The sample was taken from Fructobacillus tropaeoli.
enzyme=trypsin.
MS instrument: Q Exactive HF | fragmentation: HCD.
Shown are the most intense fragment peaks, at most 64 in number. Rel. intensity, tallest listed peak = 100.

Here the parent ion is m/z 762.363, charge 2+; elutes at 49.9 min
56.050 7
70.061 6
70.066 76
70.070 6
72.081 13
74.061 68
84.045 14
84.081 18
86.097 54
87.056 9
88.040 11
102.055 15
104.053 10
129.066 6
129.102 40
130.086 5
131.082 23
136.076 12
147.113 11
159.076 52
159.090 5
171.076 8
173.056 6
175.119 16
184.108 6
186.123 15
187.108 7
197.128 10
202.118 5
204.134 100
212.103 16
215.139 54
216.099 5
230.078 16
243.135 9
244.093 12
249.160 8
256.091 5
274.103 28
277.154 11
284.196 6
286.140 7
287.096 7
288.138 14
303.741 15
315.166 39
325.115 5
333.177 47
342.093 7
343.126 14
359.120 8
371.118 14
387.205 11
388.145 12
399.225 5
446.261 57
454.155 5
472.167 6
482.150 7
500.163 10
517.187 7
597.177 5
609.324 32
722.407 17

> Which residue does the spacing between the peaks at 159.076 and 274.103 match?
The peaks are 115.027 apart, matching aspartate (D) with residue mass 115.027.

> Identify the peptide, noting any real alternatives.
TGDNEDGLLYLEGK
How sure: firm, 99%

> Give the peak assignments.
a1 (74.061), immonium E-H2O (84.045), immonium K-NH3 (84.081), immonium L/I (86.097), immonium N (87.056), immonium D (88.040), immonium E (102.055), y1-H2O (129.102), y1-NH3 (130.086), a2 (131.082), immonium Y (136.076), y1 (147.113), b2 (159.076), int. GD (173.056), y2-H2O (186.123), y2-NH3 (187.108), y2 (204.134), int. LE-CO (215.139), int. NE-CO (216.099), int. DN (230.078), int. LE (243.135), int. NE (244.093), int. LY-CO (249.160), b3-H2O (256.091), b3 (274.103), int. LY (277.154), int. GLL (284.196), int. DGL (286.140), int. GDN (287.096), y3-H2O (315.166), y3 (333.177), int. DNE (359.120), b4-NH3 (371.118), b4 (388.145), int. DGLL (399.225), y4 (446.261), b5-NH3 (500.163), b5 (517.187), y5 (609.324), y6 (722.407)

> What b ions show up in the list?
b2, b3, b4 and b5.

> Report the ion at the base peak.
The peak at m/z 204.134 is y2: the last 2 residues (GK), charge 1+.

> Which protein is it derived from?
Glucose-6-phosphate isomerase (pgi, A0ABM9N0D9), residues 341 to 354.

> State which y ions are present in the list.
y1, y2, y3, y4, y5 and y6.